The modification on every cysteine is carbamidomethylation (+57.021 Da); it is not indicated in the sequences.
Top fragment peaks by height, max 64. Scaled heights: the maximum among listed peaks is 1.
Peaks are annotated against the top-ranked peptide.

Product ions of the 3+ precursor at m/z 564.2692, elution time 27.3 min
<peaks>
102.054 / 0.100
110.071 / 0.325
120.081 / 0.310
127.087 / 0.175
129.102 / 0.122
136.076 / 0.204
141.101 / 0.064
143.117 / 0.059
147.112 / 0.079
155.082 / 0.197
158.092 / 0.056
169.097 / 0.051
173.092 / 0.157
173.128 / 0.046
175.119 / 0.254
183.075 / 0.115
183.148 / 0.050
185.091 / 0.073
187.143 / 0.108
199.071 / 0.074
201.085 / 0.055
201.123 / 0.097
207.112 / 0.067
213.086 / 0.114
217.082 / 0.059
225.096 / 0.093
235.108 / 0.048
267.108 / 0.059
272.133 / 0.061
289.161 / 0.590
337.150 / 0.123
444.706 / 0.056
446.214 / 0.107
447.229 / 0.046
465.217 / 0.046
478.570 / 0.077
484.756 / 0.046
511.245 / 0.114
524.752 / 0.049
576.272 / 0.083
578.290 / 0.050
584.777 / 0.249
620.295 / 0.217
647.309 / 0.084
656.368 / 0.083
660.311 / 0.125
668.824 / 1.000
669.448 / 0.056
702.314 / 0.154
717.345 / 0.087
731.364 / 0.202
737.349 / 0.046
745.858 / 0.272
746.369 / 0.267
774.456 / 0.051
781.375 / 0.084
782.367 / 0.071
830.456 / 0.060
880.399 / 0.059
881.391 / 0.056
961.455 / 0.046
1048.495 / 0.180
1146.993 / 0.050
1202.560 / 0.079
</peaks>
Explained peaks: {"102.054": "a1", "120.081": "F immonium", "127.087": "int(GP-CO)", "136.076": "Y immonium", "141.101": "int(PA-CO)", "155.082": "int(GP)", "158.092": "y1-NH3", "169.097": "int(PA)", "173.092": "a2", "175.119": "y1", "183.075": "b2-H2O", "201.085": "b2", "272.133": "y2-NH3", "289.161": "y2", "337.150": "b4-H2O", "478.570": "y12^3", "511.245": "y8^2", "584.777": "y9^2", "620.295": "y10^2", "660.311": "y11-NH3^2", "668.824": "y11^2", "702.314": "y6", "717.345": "y12^2", "737.349": "y13-NH3^2", "745.858": "y13^2", "781.375": "y14^2"}
Top hit: EAGPPAFYRPNSDNR (confidence 99%)
Elemental formula: C73H107N23O24
Calculated mass: 1689.7859 Da
Matched intensity: 60%
Observed mass: 1689.786 Da
Order taken from the database: Y8-R9, P10-D13

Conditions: Experimental condition: run type: standard. Tandem mass spectra were obtained by HCD. Source: synthetic peptides.